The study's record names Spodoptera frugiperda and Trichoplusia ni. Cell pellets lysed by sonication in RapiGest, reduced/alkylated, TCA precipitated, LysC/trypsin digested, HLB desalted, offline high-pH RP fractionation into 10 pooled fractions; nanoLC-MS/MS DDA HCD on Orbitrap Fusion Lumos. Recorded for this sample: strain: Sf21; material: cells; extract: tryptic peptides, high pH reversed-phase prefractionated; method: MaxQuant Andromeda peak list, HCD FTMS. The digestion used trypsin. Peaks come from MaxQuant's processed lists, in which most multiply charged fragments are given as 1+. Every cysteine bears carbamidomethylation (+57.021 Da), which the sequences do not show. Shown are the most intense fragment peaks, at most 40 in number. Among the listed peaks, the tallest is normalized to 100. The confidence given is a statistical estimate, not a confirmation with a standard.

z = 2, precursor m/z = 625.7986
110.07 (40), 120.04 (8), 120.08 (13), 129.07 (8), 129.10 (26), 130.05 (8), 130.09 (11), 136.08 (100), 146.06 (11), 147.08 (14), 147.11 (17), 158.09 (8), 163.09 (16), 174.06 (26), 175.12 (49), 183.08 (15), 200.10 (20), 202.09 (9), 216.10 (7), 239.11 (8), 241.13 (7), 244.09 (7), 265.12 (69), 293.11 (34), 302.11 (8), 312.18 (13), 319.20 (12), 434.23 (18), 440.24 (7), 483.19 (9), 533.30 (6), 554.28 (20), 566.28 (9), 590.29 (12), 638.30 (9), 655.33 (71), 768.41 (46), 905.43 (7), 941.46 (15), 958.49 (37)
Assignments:
* 175.12 = y1 +R
* 312.18 = y2 +H
* 440.24 = y3 +Q
* 554.28 = y4 +N
* 655.33 = y5 +T
* 768.41 = y6 +L
* 958.49 = y7 +W[Trp->Kynurenin]
* 293.11 = b2 +YE
* 483.19 = b3 +W[Trp->Kynurenin]
* 158.09 = y1-17
* 638.30 = y5-17
* 941.46 = y7-17
* 265.12 = a2
* 216.10 = TN internal
* 110.07 = imm. H
* 136.08 = imm. Y
Interpretation: YEW[Trp->Kynurenin]LTNQHR
Probability: 90%
Chemical formula: C55H79N17O17 | Error: -1.1 ppm | Intensity explained: 64% | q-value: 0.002 | Protein: Splicing factor 3B subunit 5 (LOC118277308, A0A2H1V217) | Protein positions: 29-37 | Organism: Spodoptera frugiperda | Observed mass: 1249.583 Da | Order not shown by the fragments: Y1-E2